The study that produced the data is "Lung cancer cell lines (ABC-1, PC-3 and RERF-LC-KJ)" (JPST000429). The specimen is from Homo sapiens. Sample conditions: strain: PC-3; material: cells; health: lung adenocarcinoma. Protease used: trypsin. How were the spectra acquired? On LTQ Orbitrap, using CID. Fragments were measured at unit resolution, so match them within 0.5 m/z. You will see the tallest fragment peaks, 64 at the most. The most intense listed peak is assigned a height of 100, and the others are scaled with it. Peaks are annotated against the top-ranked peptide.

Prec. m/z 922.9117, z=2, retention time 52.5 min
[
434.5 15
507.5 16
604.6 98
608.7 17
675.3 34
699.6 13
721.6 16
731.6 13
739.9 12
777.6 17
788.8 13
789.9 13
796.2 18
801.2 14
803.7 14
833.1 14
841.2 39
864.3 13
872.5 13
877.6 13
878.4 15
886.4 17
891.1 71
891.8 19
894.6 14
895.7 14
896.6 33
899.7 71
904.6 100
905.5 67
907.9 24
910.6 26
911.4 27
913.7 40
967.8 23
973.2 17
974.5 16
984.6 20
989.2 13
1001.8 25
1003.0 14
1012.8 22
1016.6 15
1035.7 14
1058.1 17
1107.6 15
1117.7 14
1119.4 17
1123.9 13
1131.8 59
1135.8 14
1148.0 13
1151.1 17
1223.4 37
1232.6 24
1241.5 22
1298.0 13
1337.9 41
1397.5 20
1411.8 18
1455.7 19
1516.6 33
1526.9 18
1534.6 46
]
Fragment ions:
| m/z | ion |
|---|---|
| 675.3 | y7 |
| 1016.6 | y10 |
| 1131.8 | y11 |
| 1232.6 | y12 |
| 1534.6 | y15 |
| 841.2 | y16++ |
| 1241.5 | b11 |
| 1411.8 | b13 |
| 911.4 | b8-NH3 |
| 1223.4 | b11-H2O |
| 801.2 | a7 |
| 913.7 | precursor-H2O++ |
Sequence: YM[+15.9949]SNTTDVELAGLDGDK, 99%
From protein: Protein transport protein Sec24C (SEC24C, P53992)
Position in protein: 771-787
Organism: Homo sapiens
Specificity: one end was not made by the enzyme